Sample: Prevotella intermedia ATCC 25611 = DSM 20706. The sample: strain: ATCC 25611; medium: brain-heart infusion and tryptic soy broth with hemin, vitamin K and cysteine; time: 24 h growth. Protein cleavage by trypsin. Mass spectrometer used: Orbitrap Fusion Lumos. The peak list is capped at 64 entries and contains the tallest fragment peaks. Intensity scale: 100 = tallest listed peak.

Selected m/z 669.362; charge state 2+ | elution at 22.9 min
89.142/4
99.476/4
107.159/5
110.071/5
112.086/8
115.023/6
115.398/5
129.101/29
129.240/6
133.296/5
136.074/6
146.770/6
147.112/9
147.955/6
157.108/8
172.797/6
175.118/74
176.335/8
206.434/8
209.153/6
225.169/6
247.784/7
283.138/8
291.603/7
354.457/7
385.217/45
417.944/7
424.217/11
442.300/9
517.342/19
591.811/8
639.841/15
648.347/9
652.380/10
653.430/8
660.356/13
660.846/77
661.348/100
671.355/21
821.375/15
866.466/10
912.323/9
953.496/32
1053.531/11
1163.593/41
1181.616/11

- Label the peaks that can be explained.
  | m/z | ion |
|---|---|
| 112.086 | immonium R-NH3 |
| 136.074 | immonium Y |
| 157.108 | y1-H2O |
| 175.118 | y1 |
| 385.217 | b3 |
| 517.342 | y4 |
| 660.356 | parent-H2O^2 |
| 660.846 | parent-NH3^2 |
| 661.348 | parent-NH3^2 M+1 |
| 821.375 | b7 |
| 866.466 | y7 |
| 953.496 | y8 |
| 1163.593 | b10 |
| 1181.616 | y10 |

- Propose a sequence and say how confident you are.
  1. RIDSYGEITKR (0.99)